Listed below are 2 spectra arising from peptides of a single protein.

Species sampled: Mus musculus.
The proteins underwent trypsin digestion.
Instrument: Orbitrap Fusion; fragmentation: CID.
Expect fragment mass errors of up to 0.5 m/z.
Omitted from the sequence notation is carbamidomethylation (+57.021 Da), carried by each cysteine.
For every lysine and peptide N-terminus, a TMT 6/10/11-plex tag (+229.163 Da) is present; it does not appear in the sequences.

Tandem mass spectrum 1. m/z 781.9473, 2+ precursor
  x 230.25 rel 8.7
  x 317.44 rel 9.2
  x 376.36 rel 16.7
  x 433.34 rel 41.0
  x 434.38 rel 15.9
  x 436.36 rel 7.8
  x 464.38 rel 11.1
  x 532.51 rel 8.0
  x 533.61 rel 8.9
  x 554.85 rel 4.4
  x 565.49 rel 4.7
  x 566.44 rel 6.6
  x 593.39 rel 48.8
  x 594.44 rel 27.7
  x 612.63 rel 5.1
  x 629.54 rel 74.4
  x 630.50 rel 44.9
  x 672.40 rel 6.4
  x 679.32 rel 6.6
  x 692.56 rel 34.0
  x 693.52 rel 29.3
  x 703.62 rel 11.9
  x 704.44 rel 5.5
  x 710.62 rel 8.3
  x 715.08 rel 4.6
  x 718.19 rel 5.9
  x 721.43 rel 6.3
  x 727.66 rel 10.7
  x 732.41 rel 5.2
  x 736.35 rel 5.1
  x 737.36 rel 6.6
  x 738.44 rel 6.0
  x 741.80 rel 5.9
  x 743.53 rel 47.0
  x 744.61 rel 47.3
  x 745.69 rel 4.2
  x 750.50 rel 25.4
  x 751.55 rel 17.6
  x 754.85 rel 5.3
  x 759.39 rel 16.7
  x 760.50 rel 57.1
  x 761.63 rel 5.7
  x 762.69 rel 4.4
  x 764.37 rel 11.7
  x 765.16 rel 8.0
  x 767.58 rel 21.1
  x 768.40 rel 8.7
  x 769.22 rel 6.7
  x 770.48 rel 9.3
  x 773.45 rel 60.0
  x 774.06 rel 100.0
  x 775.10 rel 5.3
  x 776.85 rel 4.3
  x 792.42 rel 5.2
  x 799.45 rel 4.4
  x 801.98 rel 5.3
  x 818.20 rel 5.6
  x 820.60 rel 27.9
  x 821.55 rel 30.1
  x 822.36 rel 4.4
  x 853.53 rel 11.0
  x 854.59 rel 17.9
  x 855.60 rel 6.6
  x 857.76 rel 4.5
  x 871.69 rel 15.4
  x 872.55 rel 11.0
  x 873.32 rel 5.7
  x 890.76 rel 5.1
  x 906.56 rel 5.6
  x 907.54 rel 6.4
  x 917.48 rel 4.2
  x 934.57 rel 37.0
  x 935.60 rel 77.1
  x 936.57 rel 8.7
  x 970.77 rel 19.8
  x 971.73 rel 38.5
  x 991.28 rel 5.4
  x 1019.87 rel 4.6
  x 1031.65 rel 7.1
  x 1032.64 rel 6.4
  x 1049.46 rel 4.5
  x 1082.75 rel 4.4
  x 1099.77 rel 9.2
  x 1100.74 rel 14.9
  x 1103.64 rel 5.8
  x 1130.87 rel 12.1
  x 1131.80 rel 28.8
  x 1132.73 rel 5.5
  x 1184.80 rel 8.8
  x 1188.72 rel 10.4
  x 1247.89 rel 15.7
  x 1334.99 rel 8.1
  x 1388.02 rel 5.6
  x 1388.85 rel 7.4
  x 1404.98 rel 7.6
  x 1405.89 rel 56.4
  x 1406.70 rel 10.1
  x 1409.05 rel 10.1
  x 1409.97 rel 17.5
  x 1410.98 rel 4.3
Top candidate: SFEVQNPVGK (0.99)
Assigned peaks: 317.44: b1, 376.36: y1, 433.34: y2, 434.38: y2 M+1, 464.38: b2, 532.51: y3, 565.49: a3, 593.39: b3, 629.54: y4, 692.56: b4, 743.53: y5, 820.60: b5, 854.59: y6-NH3, 855.60: y6-NH3 M+1, 871.69: y6, 872.55: y6 M+1, 906.56: a6, 917.48: b6-NH3, 934.57: b6, 970.77: y7, 1031.65: b7, 1082.75: y8-NH3, 1099.77: y8

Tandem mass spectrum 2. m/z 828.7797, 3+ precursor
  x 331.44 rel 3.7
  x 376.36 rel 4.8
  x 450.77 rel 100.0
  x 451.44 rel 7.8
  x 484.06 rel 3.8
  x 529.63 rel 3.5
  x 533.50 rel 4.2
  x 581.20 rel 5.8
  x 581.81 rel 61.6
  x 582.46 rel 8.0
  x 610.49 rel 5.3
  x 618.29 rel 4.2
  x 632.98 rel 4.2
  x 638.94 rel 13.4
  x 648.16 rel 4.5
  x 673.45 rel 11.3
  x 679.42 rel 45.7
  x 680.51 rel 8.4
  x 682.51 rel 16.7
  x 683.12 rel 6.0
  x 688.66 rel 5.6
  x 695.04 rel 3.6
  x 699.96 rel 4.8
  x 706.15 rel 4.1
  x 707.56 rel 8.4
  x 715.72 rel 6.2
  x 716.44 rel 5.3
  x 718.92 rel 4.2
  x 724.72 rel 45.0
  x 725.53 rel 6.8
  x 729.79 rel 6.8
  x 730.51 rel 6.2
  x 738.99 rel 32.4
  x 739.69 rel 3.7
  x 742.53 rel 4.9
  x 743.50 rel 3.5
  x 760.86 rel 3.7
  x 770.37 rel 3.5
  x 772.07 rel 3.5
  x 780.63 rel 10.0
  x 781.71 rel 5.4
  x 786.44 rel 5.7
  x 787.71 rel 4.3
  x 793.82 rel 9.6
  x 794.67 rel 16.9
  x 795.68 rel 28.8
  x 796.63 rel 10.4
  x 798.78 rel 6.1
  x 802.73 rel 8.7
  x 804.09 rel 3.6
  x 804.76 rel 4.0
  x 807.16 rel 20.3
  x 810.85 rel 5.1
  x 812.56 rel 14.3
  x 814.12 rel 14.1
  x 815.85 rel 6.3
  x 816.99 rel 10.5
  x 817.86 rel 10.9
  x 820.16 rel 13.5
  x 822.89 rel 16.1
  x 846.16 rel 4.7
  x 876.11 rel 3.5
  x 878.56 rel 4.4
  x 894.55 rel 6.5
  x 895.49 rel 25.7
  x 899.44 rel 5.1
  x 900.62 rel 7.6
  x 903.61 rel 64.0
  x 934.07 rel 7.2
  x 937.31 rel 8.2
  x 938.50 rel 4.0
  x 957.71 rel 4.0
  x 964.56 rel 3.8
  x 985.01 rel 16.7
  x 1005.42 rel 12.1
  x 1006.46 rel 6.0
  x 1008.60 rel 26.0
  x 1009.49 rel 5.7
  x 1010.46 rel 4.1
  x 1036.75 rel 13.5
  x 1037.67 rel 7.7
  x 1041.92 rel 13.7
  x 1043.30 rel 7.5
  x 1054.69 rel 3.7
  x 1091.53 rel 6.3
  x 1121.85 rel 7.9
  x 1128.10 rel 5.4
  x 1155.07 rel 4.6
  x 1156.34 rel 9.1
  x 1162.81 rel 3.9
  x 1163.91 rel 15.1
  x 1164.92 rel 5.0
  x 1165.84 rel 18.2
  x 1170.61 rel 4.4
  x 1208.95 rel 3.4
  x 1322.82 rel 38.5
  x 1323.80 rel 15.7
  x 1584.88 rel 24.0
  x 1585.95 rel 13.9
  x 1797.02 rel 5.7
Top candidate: TKPDFDGGSIITDYLVER (0.99)
Assigned peaks: 450.77: b4++, 581.81: b6++, 610.49: b7++, 638.94: b8++, 673.45: b9-H2O++, 679.42: y5, 680.51: y5 M+1, 682.51: b9++, 688.66: b2, 738.99: b10++, 794.67: y6, 795.68: b11++, 822.89: precursor-H2O+++, 846.16: b12++, 878.56: y7-NH3, 894.55: b13-H2O++, 895.49: y7, 900.62: b4, 903.61: b13++, 985.01: b14++, 1008.60: y8, 1009.49: y8 M+1, 1041.92: b15++, 1162.81: b6, 1322.82: y12, 1323.80: y12 M+1, 1584.88: y14, 1585.95: y14 M+1, 1797.02: y16

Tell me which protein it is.
Titin (Ttn, A2ASS6).